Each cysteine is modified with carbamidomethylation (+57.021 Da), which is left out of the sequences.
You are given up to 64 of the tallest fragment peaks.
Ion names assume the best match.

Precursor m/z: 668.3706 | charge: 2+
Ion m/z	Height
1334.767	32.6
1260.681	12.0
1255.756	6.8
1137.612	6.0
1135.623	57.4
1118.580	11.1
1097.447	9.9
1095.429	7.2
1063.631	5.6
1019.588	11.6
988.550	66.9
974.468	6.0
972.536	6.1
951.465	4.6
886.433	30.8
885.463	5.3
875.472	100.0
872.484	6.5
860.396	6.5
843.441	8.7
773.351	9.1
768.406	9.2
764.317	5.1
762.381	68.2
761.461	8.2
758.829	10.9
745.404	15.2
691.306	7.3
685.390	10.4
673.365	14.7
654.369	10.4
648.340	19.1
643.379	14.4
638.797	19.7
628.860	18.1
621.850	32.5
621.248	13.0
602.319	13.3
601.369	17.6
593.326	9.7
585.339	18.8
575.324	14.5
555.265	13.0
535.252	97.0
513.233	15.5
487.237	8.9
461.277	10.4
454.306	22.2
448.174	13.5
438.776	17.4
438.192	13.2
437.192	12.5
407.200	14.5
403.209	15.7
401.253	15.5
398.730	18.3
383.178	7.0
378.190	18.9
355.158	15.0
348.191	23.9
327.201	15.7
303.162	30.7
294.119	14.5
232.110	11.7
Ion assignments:
535.252 → y4+
648.340 → y5+
762.381 → y6+
875.472 → y7+
988.550 → y8+
1135.623 → y9+
348.191 → b3+
461.277 → b4+
1118.580 → y9-NH3+
327.201 → internal NIV
454.306 → internal LLNI
487.237 → internal NIVC
Sequence: SIFLLNIVCEK - 99%
Mods: only the fixed ones | Share of listed intensity explained: 42% | Bond coverage: 6 of 10 | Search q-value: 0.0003 | Source protein: Fibrous sheath-interacting protein 2 (Fsip2, A2ARZ3) | Protein positions: 3765-3775 | Organism: Mus musculus | Neutral mass: 1334.727 Da | Residues whose order the peaks leave open: S1-I2, V8-K11

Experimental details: Organism(s): Mus musculus. Conditions of this sample: material: sperm from caudal epididymis; time: 8 weeks old; multiplexed genotypes: Tmem232 knockout and wild type. Digestion: trypsin. Analysis was carried out on timsTOF Pro. The peak lists were processed by MaxQuant, which moves fragments of known charge to their 1+ m/z.